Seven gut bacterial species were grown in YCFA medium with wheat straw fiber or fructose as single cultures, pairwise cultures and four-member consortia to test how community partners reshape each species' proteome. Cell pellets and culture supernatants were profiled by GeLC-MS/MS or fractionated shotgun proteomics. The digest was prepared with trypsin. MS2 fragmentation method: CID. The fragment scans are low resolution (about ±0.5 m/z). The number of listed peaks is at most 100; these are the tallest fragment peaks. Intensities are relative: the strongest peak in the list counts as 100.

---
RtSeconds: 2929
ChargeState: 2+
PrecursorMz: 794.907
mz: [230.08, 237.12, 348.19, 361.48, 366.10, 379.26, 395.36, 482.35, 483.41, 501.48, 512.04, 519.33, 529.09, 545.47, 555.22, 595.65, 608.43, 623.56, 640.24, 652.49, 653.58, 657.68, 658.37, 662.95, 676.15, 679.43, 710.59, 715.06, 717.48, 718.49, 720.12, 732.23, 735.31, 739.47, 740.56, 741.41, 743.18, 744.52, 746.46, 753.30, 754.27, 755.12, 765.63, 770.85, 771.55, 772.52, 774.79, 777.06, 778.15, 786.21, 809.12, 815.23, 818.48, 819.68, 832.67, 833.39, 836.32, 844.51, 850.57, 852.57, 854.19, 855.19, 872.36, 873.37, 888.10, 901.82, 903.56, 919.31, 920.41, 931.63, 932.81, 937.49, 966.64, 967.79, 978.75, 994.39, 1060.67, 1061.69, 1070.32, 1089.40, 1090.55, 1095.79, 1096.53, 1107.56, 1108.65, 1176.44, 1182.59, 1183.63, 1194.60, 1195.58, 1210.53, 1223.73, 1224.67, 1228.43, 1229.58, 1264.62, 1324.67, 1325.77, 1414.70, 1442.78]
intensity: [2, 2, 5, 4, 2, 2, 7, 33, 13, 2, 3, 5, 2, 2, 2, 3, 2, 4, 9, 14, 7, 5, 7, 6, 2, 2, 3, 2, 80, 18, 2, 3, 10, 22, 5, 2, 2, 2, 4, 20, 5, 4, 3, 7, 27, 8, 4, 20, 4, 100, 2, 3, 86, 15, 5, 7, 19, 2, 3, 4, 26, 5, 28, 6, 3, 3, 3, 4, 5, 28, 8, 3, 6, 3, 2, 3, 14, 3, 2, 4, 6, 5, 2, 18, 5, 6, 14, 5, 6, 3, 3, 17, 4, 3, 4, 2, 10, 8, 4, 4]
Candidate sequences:
#1 TYTYELTPTSATIK - 99%
Molecular formula: C72H113N15O25; Matched intensity: 55%; Bond coverage: 8 of 13; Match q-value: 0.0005; Organism: Butyrivibrio fibrisolvens
Ions assigned:
a2+	237.12
b3-H2O+	348.19
y5+	519.33
b5-H2O+	640.24
b5+	658.37
y12++	662.95
y7+	717.48
y7+ isotope	718.49
b6-H2O+	753.30
b6-H2O+ isotope	754.27
b6+	771.55
b6+ isotope	772.52
parent-H2O++	786.21
y8+	818.48
a7+	844.51
b7+	872.36
b7+ isotope	873.37
y9+	931.63
y9+ isotope	932.81
y10+	1060.67
y10+ isotope	1061.69
b11-H2O+	1210.53
y11+	1223.73
y11+ isotope	1224.67
y12+	1324.67
y12+ isotope	1325.77
b13+	1442.78